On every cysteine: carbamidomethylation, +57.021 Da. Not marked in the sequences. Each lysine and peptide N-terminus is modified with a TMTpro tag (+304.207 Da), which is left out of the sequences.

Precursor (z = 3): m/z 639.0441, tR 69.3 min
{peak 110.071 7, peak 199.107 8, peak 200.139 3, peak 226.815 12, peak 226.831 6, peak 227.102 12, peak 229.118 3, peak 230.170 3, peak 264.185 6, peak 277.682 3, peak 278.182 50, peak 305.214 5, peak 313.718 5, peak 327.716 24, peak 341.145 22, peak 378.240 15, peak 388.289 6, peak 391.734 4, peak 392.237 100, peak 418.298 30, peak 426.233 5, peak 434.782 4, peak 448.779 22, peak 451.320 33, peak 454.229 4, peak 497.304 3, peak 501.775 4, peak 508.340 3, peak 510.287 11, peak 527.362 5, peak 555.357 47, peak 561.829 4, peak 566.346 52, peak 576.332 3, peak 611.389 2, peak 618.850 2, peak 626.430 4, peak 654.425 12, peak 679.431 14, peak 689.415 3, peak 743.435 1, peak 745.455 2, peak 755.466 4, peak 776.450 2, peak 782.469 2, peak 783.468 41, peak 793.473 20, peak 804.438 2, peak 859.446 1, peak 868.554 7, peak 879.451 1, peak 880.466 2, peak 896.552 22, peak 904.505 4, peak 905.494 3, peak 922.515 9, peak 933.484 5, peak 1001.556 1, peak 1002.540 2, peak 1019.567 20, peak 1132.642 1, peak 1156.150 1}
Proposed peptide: LHVELPENIDK
Confidence in the match: near certain
Competing matches: nothing close
Modified residues: only the fixed ones
Elemental formula: C74[13C]14H145N17[15N]4O25
Cleavages seen: 10 of 10
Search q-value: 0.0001
Residues whose order the peaks leave open: none
Ion assignments:
- 110.071: Imm-H
- 199.107: internal PE-CO
- 227.102: internal PE
- 229.118: internal VE
- 278.182: b2 2+
- 305.214: intact tag
- 327.716: b3 2+
- 341.145: internal PEN
- 392.237: b4 2+
- 418.298: b1
- 448.779: b5 2+
- 451.320: y1
- 454.229: internal LPEN
- 497.304: b6 2+
- 501.775: y6-NH3 2+
- 510.287: y6 2+
- 527.362: a2
- 555.357: b2
- 561.829: b7 2+
- 566.346: y2
- 618.850: b8 2+
- 626.430: a3
- 654.425: b3
- 679.431: y3
- 776.450: y4-NH3
- 783.468: b4
- 793.473: y4
- 868.554: a5
- 896.552: b5
- 904.505: y5-H2O
- 905.494: y5-NH3
- 922.515: y5
- 1001.556: y6-H2O
- 1002.540: y6-NH3
- 1019.567: y6
- 1132.642: y7

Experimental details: Proteolytic enzyme: trypsin. Analysis was carried out on Orbitrap Fusion Lumos.